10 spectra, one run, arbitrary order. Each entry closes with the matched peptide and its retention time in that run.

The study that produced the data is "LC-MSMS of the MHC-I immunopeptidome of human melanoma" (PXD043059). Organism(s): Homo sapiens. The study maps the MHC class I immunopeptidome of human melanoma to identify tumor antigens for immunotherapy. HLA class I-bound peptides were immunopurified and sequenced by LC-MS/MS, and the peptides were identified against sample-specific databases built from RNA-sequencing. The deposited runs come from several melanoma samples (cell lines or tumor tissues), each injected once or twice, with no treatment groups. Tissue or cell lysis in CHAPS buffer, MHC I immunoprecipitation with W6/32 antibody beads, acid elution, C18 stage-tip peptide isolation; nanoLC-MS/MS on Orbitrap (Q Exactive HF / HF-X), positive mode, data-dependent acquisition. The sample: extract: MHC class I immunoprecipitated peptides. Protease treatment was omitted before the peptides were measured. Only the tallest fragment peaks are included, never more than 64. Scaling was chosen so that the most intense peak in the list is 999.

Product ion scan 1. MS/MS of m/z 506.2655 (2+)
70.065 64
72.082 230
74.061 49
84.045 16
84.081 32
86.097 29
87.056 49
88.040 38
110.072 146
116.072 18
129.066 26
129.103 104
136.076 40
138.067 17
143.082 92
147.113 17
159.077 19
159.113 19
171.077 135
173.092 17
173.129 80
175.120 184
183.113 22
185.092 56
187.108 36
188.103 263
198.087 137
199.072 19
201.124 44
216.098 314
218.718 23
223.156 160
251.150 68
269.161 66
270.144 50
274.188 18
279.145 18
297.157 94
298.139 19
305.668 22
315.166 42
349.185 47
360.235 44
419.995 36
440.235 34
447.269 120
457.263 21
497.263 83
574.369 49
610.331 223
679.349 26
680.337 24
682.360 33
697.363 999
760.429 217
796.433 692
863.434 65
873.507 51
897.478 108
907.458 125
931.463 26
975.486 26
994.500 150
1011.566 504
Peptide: NTVSYSGKR (0.99)
Assigned peaks: imm(V) at 72.082, imm(T) at 74.061, imm(K-NH3) at 84.081, a1+ at 87.056, imm(Y) at 136.076, internal VS-CO at 159.113, internal TV-CO at 173.129, y1+ at 175.120, internal TV-H2O at 183.113, internal VS at 187.108, a2+ at 188.103, b2-H2O+ at 198.087, b2-NH3+ at 199.072, internal TV at 201.124, b2+ at 216.098, b3-H2O+ at 297.157, b3-NH3+ at 298.139, y5++ at 305.668, b3+ at 315.166, y6++ at 349.185, y3+ at 360.235, y8-H2O++ at 440.235, y4+ at 447.269, parent-H2O++ at 497.263, y5+ at 610.331, y6-H2O+ at 679.349, y6-NH3+ at 680.337, y6+ at 697.363, y7+ at 796.433, y8+ at 897.478
Eluted at 17.0 min

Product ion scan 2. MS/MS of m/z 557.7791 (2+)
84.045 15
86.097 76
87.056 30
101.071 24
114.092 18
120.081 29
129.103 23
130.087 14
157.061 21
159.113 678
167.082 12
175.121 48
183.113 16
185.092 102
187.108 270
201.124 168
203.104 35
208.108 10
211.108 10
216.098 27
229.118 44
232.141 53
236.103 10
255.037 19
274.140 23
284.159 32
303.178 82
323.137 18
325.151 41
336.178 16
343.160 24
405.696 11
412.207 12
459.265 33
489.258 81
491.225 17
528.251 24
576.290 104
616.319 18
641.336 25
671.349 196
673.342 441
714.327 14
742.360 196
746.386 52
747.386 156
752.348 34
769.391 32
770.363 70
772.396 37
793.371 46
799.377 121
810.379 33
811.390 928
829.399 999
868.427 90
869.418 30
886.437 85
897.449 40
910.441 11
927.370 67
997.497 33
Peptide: DINTPDNLGR (0.99)
Assigned peaks: imm(L/I) at 86.097, imm(N) at 87.056, y1+ at 175.121, a2+ at 201.124, b2-H2O+ at 211.108, b2+ at 229.118, y2+ at 232.141, b3-H2O+ at 325.151, y6++ at 336.178, b3+ at 343.160, y4+ at 459.265, y6+ at 671.349, y7+ at 772.396, y8-H2O+ at 868.427, y8-NH3+ at 869.418, y8+ at 886.437
Eluted at 44.6 min

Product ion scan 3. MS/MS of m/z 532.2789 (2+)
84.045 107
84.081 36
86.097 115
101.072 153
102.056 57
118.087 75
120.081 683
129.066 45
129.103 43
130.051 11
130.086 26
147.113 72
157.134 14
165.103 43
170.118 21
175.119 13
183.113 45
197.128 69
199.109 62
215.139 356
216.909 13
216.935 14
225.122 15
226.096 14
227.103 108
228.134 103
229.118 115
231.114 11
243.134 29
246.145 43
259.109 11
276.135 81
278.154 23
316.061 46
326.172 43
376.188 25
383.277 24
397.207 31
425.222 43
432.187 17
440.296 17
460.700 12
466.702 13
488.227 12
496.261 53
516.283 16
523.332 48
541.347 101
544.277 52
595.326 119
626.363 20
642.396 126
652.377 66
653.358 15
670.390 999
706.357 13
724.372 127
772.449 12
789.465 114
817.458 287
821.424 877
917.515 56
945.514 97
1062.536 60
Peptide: EIPEVAFMK (0.99)
Assigned peaks: imm(E-H2O) at 84.045, imm(K-NH3) at 84.081, imm(L/I) at 86.097, a1+ at 102.056, imm(F) at 120.081, y1-H2O+ at 129.103, y1-NH3+ at 130.086, y1+ at 147.113, internal PE-CO at 199.109, a2+ at 215.139, b2-H2O+ at 225.122, internal PE at 227.103, internal EV at 229.118, b2+ at 243.134, y2+ at 278.154, internal PEV at 326.172, internal PEVA at 397.207, y3+ at 425.222, y4+ at 496.261, internal PEVAF at 544.277, y5+ at 595.326, y6-H2O+ at 706.357, y6+ at 724.372, y7+ at 821.424
Likely interfering peptide: RLLGTEFQV (2+), giving y1+ at 118.087, y2+ at 246.145, b3+ at 383.277, b4+ at 440.296, b5+ at 541.347, b6+ at 670.390, b7+ at 817.458, b8+ at 945.514
Eluted at 73.2 min

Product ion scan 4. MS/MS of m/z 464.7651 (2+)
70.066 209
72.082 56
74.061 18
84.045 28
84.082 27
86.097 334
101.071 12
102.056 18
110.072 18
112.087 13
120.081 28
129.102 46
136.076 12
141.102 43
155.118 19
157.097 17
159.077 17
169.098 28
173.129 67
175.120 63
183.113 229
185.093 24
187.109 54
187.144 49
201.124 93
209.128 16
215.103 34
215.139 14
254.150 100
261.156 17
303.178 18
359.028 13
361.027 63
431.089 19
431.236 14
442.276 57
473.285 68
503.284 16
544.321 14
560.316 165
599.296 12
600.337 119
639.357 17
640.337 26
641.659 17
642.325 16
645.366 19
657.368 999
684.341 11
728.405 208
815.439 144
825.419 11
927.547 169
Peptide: LSAPSGIQR (0.99)
Assigned peaks: imm(P) at 70.066, imm(Q-NH3) at 84.045, imm(L/I) at 86.097, imm(Q) at 101.071, imm(R-NH3) at 112.087, internal AP-CO at 141.102, internal PS-CO at 157.097, internal SA at 159.077, internal AP at 169.098, a2+ at 173.129, y1+ at 175.120, b2-H2O+ at 183.113, internal PS at 185.093, b2+ at 201.124, b3-H2O+ at 254.150, y2+ at 303.178, y4+ at 473.285, y5+ at 560.316, y6-H2O+ at 639.357, y6-NH3+ at 640.337, y6+ at 657.368, y7+ at 728.405, y8+ at 815.439
Eluted at 39.8 min

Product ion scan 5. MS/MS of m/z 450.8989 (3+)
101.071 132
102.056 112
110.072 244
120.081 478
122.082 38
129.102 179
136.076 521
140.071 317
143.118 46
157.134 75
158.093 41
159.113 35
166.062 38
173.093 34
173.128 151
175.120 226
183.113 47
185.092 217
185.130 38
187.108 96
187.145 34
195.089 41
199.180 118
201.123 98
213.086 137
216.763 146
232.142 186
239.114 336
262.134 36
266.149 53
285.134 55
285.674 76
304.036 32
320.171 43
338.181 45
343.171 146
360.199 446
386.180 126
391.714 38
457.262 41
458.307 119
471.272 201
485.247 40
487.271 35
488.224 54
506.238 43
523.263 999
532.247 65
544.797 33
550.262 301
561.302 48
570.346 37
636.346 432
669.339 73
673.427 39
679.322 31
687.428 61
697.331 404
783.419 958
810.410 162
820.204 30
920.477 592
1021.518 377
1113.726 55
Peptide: ETVTHFIYQGR (0.99)
Assigned peaks: imm(Q) at 101.071, a1+ at 102.056, imm(H) at 110.072, imm(F) at 120.081, imm(Y) at 136.076, y1-NH3+ at 158.093, internal TV-CO at 173.128, y1+ at 175.120, internal TV-H2O at 183.113, internal TV at 201.123, b2-H2O+ at 213.086, y2+ at 232.142, internal TH at 239.114, y4++ at 262.134, internal HF at 285.134, internal VTH-H2O at 320.171, internal VTH at 338.181, y3-NH3+ at 343.171, y3+ at 360.199, internal THF at 386.180, y4-NH3+ at 506.238, y4+ at 523.263, b5-H2O+ at 550.262, y5+ at 636.346, b6-H2O+ at 697.331, y6+ at 783.419, b7-H2O+ at 810.410, y7+ at 920.477, y8+ at 1021.518
Eluted at 52.1 min

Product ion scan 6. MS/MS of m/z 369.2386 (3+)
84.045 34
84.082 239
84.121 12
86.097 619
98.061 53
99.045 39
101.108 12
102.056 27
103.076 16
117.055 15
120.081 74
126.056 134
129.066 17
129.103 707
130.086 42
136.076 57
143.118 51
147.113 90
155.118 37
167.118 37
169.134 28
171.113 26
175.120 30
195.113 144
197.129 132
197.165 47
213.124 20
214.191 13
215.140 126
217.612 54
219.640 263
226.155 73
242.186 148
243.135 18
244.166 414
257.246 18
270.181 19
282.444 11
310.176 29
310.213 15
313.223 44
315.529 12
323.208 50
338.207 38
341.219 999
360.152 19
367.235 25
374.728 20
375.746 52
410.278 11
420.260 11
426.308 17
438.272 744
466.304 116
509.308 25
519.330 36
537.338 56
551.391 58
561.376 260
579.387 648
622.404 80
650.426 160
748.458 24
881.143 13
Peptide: EIIKLAPPPK (0.99)
Assigned peaks: imm(E-H2O) at 84.045, imm(K-NH3) at 84.082, imm(L/I) at 86.097, imm(K) at 101.108, a1+ at 102.056, y1-H2O+ at 129.103, y1-NH3+ at 130.086, y1+ at 147.113, internal PP-CO at 167.118, y3++ at 171.113, internal PP at 195.113, internal IK-CO at 214.191, a2+ at 215.140, y4++ at 219.640, y2-H2O+ at 226.155, internal IK at 242.186, b2+ at 243.135, y2+ at 244.166, internal KLA at 313.223, y3-H2O+ at 323.208, b3-H2O+ at 338.207, y3+ at 341.219, y7-NH3++ at 367.235, y7++ at 375.746, internal KLAP at 410.278, y4-H2O+ at 420.260, internal IKLA at 426.308, y4+ at 438.272, b4-H2O+ at 466.304, y5+ at 509.308, b5-H2O+ at 579.387, b6-H2O+ at 650.426, b7-NH3+ at 748.458
Eluted at 52.6 min

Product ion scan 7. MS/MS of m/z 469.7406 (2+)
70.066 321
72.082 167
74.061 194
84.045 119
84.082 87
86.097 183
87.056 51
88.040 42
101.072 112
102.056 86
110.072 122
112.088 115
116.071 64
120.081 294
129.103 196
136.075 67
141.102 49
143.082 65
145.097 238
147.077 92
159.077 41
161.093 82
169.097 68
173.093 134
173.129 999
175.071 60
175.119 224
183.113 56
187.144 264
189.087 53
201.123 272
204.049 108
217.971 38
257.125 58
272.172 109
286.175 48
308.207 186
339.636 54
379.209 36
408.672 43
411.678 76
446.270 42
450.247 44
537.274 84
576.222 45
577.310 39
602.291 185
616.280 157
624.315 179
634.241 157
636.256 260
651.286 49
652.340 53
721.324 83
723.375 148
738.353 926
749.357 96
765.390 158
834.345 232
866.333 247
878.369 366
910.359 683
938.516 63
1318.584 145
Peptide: TVNSSAGFR (0.99)
Assigned peaks: imm(V) at 72.082, a1+ at 74.061, imm(N) at 87.056, imm(R-NH3) at 112.088, imm(F) at 120.081, a2+ at 173.129, y1+ at 175.119, b2-H2O+ at 183.113, b2+ at 201.123, y3+ at 379.209, y4+ at 450.247, y5+ at 537.274, y6+ at 624.315, y7-NH3+ at 721.324, y7+ at 738.353
Eluted at 28.3 min

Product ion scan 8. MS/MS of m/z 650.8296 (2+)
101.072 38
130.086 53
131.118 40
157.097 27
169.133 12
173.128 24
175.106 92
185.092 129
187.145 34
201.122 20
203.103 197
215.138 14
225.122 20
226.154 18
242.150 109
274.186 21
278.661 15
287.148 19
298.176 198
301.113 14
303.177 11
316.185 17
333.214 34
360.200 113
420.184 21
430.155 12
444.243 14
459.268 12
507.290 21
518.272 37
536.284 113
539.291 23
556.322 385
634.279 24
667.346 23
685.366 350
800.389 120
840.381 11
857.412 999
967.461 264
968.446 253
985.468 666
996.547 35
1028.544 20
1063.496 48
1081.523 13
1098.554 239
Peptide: TTIQGDEPVGQR (0.99)
Assigned peaks: imm(Q) at 101.072, internal VG at 157.097, a2+ at 175.106, b2-H2O+ at 185.092, internal TI-CO at 187.145, b2+ at 203.103, internal TI at 215.138, internal IQ at 242.150, b3-H2O+ at 298.176, internal QGD at 301.113, y2+ at 303.177, b3+ at 316.185, y3+ at 360.200, internal QGDE at 430.155, b4+ at 444.243, y4+ at 459.268, y5-NH3+ at 539.291, y5+ at 556.322, y6-H2O+ at 667.346, y6+ at 685.366, y7+ at 800.389, y8-NH3+ at 840.381, y8+ at 857.412, y9-H2O+ at 967.461, y9-NH3+ at 968.446, y9+ at 985.468, y10-NH3+ at 1081.523, y10+ at 1098.554
Eluted at 34.2 min

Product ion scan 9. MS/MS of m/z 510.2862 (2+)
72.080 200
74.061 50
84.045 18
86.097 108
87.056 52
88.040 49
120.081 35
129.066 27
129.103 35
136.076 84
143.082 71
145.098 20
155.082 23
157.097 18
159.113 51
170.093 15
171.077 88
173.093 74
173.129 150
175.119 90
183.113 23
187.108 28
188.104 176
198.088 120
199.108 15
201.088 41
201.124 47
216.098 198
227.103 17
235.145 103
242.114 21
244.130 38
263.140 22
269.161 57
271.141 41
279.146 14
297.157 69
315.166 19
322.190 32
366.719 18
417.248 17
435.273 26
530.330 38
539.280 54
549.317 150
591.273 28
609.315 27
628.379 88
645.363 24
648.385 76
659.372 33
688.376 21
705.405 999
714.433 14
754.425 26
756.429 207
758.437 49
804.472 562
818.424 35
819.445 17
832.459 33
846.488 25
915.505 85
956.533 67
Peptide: NTVGVNIFR (0.99)
Assigned peaks: imm(V) at 72.080, imm(T) at 74.061, imm(L/I) at 86.097, a1+ at 87.056, imm(F) at 120.081, internal VG-CO at 129.103, internal VG at 157.097, internal TV-CO at 173.129, y1+ at 175.119, internal TV-H2O at 183.113, a2+ at 188.104, b2-H2O+ at 198.088, internal TV at 201.124, b2+ at 216.098, internal GVN at 271.141, b3-H2O+ at 297.157, b3+ at 315.166, y2+ at 322.190, y3+ at 435.273, y4+ at 549.317, y5+ at 648.385, y6-NH3+ at 688.376, y6+ at 705.405, y7+ at 804.472
Eluted at 64.5 min

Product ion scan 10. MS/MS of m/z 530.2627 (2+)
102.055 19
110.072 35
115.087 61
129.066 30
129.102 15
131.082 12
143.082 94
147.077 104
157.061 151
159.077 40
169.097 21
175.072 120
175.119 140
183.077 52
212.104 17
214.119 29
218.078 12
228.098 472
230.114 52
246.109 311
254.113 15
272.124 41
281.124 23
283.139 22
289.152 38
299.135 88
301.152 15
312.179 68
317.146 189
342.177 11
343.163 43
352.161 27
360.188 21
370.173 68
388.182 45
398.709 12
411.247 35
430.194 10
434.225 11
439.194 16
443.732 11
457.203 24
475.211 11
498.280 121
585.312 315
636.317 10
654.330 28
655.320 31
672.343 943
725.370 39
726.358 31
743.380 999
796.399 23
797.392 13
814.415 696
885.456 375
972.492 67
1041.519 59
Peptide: SSAAASSSVHR (0.99)
Assigned peaks: imm(H) at 110.072, internal AA-CO at 115.087, internal SA-CO at 131.082, internal AA at 143.082, a2+ at 147.077, b2-H2O+ at 157.061, internal SA at 159.077, b2+ at 175.072, y1+ at 175.119, internal SAA-H2O at 212.104, internal AAA at 214.119, b3-H2O+ at 228.098, internal SAA at 230.114, b3+ at 246.109, a4+ at 289.152, b4-H2O+ at 299.135, internal SAAA at 301.152, y2+ at 312.179, b4+ at 317.146, a5+ at 360.188, b5-H2O+ at 370.173, b5+ at 388.182, y8-H2O++ at 398.709, y3+ at 411.247, y9-H2O++ at 434.225, b6-H2O+ at 457.203, b6+ at 475.211, y4+ at 498.280, y5+ at 585.312, y6-H2O+ at 654.330, y6-NH3+ at 655.320, y6+ at 672.343, y7-H2O+ at 725.370, y7-NH3+ at 726.358, y7+ at 743.380, y8-NH3+ at 797.392, y8+ at 814.415, y9+ at 885.456, y10+ at 972.492
Eluted at 14.2 min